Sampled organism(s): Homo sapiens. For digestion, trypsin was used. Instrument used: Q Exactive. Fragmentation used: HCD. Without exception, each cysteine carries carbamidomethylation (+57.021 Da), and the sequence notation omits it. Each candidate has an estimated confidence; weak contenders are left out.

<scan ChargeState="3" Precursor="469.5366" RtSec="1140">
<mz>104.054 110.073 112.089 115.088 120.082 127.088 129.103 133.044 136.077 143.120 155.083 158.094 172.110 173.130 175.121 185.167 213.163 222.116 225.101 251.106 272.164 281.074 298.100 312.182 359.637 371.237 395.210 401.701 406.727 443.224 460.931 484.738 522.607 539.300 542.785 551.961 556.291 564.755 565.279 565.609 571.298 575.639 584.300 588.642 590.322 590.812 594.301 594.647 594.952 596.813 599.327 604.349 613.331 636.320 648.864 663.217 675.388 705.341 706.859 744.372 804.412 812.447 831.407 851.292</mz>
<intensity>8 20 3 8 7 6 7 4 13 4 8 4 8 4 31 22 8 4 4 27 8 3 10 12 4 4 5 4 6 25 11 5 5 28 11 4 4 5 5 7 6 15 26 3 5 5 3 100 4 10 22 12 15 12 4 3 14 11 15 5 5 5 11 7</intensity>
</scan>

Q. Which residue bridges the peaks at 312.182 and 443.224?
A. gap=131.042; residue=methionine (M); residue mass=131.040

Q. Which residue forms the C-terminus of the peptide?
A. Arginine (R)

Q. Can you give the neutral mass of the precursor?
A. Mass (neutral) 1405.588 Da, computed as (m/z − 1.00728) × 3.

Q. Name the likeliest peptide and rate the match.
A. DYCHSMGIMHR
Estimated confidence: 0.99
Other possibilities: none

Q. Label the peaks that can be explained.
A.
104.054  imm(M)
110.073  imm(H)
112.089  imm(R-NH3)
133.044  imm(C(cam))
136.077  imm(Y)
158.094  y1-NH3
175.121  y1
222.116  y3^2+
251.106  a2
312.182  y2
443.224  y3
484.738  y8^2+
564.755  y9^2+
613.331  y5
744.372  y6
831.407  y7
851.292  b7